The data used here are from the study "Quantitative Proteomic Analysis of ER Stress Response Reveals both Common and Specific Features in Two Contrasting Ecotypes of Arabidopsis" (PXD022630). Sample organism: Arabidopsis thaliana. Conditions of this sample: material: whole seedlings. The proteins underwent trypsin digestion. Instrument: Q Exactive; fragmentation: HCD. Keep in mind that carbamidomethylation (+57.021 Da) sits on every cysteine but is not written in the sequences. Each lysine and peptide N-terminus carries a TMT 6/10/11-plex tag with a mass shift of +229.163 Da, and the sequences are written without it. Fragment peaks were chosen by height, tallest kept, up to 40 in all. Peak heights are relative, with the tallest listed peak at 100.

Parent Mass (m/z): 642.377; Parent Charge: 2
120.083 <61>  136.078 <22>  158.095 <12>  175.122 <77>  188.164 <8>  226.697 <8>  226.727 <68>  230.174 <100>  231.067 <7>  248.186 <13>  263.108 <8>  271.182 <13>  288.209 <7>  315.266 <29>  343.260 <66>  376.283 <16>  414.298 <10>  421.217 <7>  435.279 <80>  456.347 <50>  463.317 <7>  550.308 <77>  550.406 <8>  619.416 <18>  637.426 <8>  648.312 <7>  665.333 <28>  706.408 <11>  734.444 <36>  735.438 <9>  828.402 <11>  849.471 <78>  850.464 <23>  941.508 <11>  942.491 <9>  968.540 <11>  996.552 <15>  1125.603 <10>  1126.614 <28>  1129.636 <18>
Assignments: 175.12 -> y1, 288.21 -> y2, 435.28 -> y3, 550.31 -> y4, 665.33 -> y5, 828.40 -> y6, 343.26 -> b1, 456.35 -> b2, 619.42 -> b3, 734.44 -> b4, 849.47 -> b5, 996.55 -> b6, 158.10 -> y1-NH3, 271.18 -> y2-NH3, 648.31 -> y5-NH3, 315.27 -> a1, 968.54 -> a6, 231.07 -> internal-N[Deamidated]D, 263.11 -> internal-DF, 120.08 -> imm. F, 136.08 -> imm. Y, 230.17 -> intact tag, 735.44 -> b4+i, 850.46 -> b5+i
Proposed peptide: LLYN[Deamidated]DFLR - 99%
Calculated monoisotopic mass: 1282.7124 Da; Intensity explained: 78%; Bonds covered: 7 of 7; Order taken from the database: none